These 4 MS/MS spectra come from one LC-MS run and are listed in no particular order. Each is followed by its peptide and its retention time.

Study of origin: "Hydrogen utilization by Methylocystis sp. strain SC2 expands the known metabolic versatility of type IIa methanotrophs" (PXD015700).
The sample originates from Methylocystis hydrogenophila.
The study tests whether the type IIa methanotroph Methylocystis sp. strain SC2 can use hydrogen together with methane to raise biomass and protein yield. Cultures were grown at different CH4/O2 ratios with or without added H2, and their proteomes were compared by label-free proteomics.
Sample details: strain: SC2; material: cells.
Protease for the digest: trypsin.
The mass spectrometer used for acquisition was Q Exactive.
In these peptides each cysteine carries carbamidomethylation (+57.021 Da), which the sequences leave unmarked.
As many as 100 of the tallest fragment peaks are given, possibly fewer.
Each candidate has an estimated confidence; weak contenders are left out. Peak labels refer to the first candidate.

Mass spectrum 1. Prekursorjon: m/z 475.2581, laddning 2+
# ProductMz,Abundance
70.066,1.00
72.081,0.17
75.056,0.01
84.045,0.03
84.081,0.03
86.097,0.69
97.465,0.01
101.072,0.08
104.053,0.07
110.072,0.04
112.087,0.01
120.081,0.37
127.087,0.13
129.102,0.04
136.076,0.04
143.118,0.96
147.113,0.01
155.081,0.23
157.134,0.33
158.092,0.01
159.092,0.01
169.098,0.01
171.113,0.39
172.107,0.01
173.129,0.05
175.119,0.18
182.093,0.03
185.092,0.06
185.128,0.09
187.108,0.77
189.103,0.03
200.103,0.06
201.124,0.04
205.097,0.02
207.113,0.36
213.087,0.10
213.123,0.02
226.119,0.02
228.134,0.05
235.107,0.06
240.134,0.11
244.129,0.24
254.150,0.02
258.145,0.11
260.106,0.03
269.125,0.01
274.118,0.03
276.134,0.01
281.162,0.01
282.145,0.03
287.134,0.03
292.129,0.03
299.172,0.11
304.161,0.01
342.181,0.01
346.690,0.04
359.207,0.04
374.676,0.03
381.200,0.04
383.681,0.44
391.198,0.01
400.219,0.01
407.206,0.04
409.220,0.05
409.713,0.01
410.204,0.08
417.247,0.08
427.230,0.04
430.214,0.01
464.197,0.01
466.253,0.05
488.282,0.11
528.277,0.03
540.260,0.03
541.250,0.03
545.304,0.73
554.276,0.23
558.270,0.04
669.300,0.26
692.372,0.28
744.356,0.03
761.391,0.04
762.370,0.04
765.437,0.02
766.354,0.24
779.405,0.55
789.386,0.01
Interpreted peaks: imm(E-H2O) at 84.045; imm(L/I) at 86.097; imm(R-NH3) at 112.087; imm(F) at 120.081; a2 at 143.118; AL-CO internal at 157.134; y1-NH3 at 158.092; b2 at 171.113; LS-CO internal at 173.129; y1 at 175.119; AL internal at 185.128; LS internal at 201.124; FG internal at 205.097; SF-CO internal at 207.113; SF internal at 235.107; b3-H2O at 240.134; b3 at 258.145; SFG-H2O internal at 274.118; FGA internal at 276.134; y2-NH3 at 287.134; SFG internal at 292.129; y2 at 304.161; y6²⁺ at 346.690; y7-H2O²⁺ at 381.200; y3-NH3 at 400.219; y3 at 417.247; parent-H2O²⁺ at 466.253; y4 at 488.282; y5-NH3 at 528.277; y5 at 545.304; y6 at 692.372; y7-H2O at 761.391; y7-NH3 at 762.370; y7 at 779.405
Suggested sequence: GLSFGALER
Confidence: 99%
Other candidates: n/a
RT: 64.0 min

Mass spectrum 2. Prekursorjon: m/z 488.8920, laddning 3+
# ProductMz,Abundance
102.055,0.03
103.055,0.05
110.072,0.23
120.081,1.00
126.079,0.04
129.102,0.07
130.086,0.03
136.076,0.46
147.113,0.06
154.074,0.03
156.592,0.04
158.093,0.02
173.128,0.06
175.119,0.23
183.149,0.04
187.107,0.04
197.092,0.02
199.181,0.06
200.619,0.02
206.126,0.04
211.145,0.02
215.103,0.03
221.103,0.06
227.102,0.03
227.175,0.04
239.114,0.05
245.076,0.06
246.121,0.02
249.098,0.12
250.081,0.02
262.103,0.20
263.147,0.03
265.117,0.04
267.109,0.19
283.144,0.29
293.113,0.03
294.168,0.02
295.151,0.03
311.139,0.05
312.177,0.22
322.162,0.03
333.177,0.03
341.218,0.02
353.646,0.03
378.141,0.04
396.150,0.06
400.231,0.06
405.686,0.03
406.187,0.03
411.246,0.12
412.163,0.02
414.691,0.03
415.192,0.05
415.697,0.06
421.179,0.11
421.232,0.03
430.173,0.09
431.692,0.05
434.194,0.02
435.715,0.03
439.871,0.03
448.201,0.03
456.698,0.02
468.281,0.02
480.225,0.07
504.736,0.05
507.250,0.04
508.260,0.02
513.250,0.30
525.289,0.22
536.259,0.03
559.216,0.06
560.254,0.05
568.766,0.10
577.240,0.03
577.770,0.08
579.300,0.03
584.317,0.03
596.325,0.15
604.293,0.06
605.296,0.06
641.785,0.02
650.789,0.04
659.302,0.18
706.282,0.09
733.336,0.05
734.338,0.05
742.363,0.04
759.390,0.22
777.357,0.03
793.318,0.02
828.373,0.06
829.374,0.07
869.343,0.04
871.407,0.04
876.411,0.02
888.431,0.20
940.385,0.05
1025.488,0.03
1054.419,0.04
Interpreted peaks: imm(E) at 102.055; imm(H) at 110.072; imm(F) at 120.081; imm(Y) at 136.076; y2²⁺ at 156.592; y1-NH3 at 158.093; y1 at 175.119; y3²⁺ at 206.126; EH-CO internal at 239.114; EH-H2O internal at 249.098; y4²⁺ at 263.147; YE-CO internal at 265.117; EH internal at 267.109; a2 at 283.144; YE internal at 293.113; y2-H2O at 294.168; y2-NH3 at 295.151; b2 at 311.139; y2 at 312.177; b5²⁺ at 353.646; EHE-H2O internal at 378.141; EHE internal at 396.150; y3 at 411.246; YEH-H2O internal at 412.163; YEH internal at 430.173; y7-H2O²⁺ at 435.715; y10³⁺ at 439.871; y8-NH3²⁺ at 504.736; y4-NH3 at 508.260; y8²⁺ at 513.250; y4 at 525.289; YEHE internal at 559.216; y9-H2O²⁺ at 568.766; b4 at 577.240; y9²⁺ at 577.770; y5-NH3 at 579.300; y5 at 596.325; y10-NH3²⁺ at 650.789; y10²⁺ at 659.302; b5 at 706.282; y6-NH3 at 742.363; y6 at 759.390; b6 at 869.343; y7-NH3 at 871.407; y7 at 888.431; b7 at 940.385; y8 at 1025.488; b8 at 1054.419
Suggested sequence: FYEHEYANVHR
Confidence: 99%
Other candidates: n/a
RT: 26.2 min

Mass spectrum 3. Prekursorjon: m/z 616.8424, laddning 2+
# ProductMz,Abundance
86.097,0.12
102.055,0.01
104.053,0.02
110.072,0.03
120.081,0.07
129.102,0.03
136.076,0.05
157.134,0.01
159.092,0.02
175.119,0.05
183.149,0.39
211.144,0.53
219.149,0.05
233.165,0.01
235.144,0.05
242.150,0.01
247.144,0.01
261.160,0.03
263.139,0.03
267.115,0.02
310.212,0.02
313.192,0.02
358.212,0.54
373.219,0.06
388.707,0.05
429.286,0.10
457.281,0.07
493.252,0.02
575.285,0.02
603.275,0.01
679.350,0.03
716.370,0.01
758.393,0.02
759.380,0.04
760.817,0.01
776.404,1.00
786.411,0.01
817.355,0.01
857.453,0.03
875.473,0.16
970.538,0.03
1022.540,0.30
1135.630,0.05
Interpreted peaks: imm(L/I) at 86.097; imm(F) at 120.081; y1 at 175.119; a2 at 183.149; b2 at 211.144; FV-CO internal at 219.149; LF-CO internal at 233.165; FV internal at 247.144; LF internal at 261.160; b3 at 358.212; y7²⁺ at 388.707; a4 at 429.286; b4 at 457.281; y4 at 493.252; y6 at 679.350; y7-H2O at 758.393; y7-NH3 at 759.380; y7 at 776.404; y8 at 875.473; y9 at 1022.540; y10 at 1135.630
Suggested sequence: PLFVPSVGNFR
Confidence: 99%
Other candidates: n/a
RT: 85.3 min

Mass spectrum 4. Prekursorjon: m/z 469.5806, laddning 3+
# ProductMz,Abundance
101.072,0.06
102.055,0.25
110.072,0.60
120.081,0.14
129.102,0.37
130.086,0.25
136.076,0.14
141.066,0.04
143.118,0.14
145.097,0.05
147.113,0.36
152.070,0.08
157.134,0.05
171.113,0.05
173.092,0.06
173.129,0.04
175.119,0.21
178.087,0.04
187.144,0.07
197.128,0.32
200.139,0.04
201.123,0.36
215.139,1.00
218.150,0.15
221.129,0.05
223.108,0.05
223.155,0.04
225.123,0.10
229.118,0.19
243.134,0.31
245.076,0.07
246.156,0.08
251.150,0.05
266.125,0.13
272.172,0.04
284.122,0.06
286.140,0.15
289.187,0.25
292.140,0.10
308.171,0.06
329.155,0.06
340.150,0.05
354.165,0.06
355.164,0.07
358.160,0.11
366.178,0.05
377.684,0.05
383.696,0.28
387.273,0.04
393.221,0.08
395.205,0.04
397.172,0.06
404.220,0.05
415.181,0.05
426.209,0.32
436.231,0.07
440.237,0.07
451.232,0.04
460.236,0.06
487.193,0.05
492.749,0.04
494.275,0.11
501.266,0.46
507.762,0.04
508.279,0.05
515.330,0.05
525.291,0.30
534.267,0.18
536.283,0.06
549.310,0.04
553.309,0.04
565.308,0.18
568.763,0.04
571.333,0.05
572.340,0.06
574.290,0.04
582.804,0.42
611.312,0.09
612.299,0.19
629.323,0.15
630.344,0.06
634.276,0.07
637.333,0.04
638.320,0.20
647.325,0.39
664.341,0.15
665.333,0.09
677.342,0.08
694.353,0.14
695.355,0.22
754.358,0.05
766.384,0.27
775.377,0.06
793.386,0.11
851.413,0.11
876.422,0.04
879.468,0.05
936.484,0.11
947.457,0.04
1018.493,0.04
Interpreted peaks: imm(Q) at 101.072; imm(E) at 102.055; imm(H) at 110.072; y1-H2O at 129.102; y1-NH3 at 130.086; LG-CO internal at 143.118; y3²⁺ at 145.097; y1 at 147.113; LG internal at 171.113; y2-H2O at 200.139; y2-NH3 at 201.123; a2 at 215.139; y2 at 218.150; LH-CO internal at 223.155; b2-H2O at 225.123; DL internal at 229.118; b2 at 243.134; ED internal at 245.076; LH internal at 251.150; HQ internal at 266.125; PDA internal at 284.122; DLG internal at 286.140; y3 at 289.187; GLH internal at 308.171; b3-H2O at 340.150; b3 at 358.160; y7²⁺ at 383.696; EDLG internal at 415.181; GLHQ internal at 436.231; y8²⁺ at 440.237; y9-NH3²⁺ at 460.236; y5 at 501.266; y10²⁺ at 525.291; y11-NH3²⁺ at 574.290; y11²⁺ at 582.804; y6-H2O at 611.312; y6-NH3 at 612.299; y6 at 629.323; y12-H2O²⁺ at 638.320; y12²⁺ at 647.325; y7 at 766.384; y8 at 879.468; y9 at 936.484
Suggested sequence: LEDLGLHQPDAAK
Confidence: 99%
Other candidates: n/a
RT: 41.8 min